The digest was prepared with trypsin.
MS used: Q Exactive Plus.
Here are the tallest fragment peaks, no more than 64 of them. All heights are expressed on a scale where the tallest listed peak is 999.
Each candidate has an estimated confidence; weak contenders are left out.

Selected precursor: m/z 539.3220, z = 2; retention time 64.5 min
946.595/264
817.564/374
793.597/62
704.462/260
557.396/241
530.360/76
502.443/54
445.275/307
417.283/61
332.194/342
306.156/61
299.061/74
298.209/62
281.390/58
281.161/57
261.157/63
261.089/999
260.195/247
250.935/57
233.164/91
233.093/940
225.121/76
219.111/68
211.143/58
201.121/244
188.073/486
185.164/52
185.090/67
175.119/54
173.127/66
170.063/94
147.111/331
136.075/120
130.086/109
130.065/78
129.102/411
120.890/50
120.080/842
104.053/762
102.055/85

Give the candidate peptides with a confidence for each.
1) MELFALLIK (very strong)

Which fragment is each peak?
102.055  E immonium
104.053  M immonium
120.080  F immonium
129.102  y1-H2O
130.086  y1-NH3
147.111  y1
219.111  int. FA
233.093  a2
233.164  int. LF-CO
260.195  y2
261.089  b2
261.157  int. LF
298.209  int. ALL
332.194  int. LFA
445.275  int. LFAL
557.396  y5
704.462  y6
817.564  y7
946.595  y8

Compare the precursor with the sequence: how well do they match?
Since the calculated m/z is 539.3225, the error works out to -0.9 ppm.